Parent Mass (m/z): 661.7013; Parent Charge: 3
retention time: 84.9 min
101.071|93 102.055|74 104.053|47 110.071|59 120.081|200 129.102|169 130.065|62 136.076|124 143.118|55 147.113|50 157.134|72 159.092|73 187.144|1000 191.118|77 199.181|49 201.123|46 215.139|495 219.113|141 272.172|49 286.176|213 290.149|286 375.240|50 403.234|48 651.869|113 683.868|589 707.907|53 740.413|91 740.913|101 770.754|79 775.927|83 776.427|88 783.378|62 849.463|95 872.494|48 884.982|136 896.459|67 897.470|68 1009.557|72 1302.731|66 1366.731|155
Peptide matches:
1. TLAFAIPM[Oxidation]IHAVLQWQK (0.99)
Mods: oxidation on M8 | Molecular formula: C94H147N23O22S | Calculated mass: 1982.0812 Da | Precursor error: +0.5 ppm | Intensity explained: 83% | Bond coverage: 8 of 16 | Source protein: ATP-dependent RNA helicase DDX24 (DDX24, Q9GZR7) | Residues: 244-260 | Order not shown by the fragments: T1-L2, P7-I9, A11-Q16
Fragment matches:
101.071	imm(Q)
104.053	imm(M)
110.071	imm(H)
120.081	imm(F)
129.102	y1-H2O
147.113	y1
159.092	imm(W)
187.144	a2
191.118	internal AF-CO
215.139	b2
219.113	internal AF
286.176	b3
290.149	internal AFA
403.234	internal LAFA
651.869	y11-CH4SO++
683.868	y11++
740.413	y12++
740.913	y12++ 13C
775.927	y13++
776.427	y13++ 13C
849.463	y14++
872.494	y7
884.982	y15++
1009.557	y8
1302.731	y11-CH4SO
1366.731	y11

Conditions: Biological source: Homo sapiens. Sample details: extract: K-GG peptide immunoprecipitation; dose: 15 mg protein input. Proteins were cut into peptides with trypsin. The fragments were produced by HCD.